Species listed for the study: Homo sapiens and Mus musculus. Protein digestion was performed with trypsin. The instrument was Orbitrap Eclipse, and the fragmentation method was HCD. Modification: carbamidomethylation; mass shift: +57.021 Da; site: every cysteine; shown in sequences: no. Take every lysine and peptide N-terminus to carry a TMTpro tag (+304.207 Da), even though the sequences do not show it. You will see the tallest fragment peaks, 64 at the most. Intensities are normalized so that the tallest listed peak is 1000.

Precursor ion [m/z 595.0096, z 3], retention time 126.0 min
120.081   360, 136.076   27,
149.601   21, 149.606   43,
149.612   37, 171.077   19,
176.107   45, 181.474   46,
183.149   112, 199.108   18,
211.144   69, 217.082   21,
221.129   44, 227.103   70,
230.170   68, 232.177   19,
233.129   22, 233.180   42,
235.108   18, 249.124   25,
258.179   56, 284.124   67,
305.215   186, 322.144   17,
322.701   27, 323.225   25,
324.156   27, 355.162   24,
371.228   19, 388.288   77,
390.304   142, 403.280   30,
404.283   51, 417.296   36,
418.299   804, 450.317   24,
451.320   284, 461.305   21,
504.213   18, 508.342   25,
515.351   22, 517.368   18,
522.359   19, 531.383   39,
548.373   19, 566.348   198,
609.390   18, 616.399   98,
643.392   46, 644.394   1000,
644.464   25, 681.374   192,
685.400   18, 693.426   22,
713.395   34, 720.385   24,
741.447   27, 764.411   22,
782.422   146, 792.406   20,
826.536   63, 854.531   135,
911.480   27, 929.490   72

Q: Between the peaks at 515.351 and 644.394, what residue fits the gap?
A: The gap amounts to 129.043; the matching residue is glutamate (E) at residue mass 129.043.

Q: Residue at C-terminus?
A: Lysine, i.e. K.

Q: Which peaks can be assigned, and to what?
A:
451.320 → y1
566.348 → y2
681.374 → y3
782.422 → y4
929.490 → y5
418.299 → b1
515.351 → b2
644.394 → b3
741.447 → b4
854.531 → b5
764.411 → y4-H2O
911.480 → y5-H2O
390.304 → a1
616.399 → a3
826.536 → a5
183.149 → internal PL-CO
199.108 → internal PE-CO
211.144 → internal PL
217.082 → internal TD
221.129 → internal FT-CO
227.103 → internal PE
249.124 → internal FT
324.156 → internal PEP
120.081 → immonium F
305.215 → tag ion

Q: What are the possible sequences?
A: LPEPLFTDDK, very high, 99%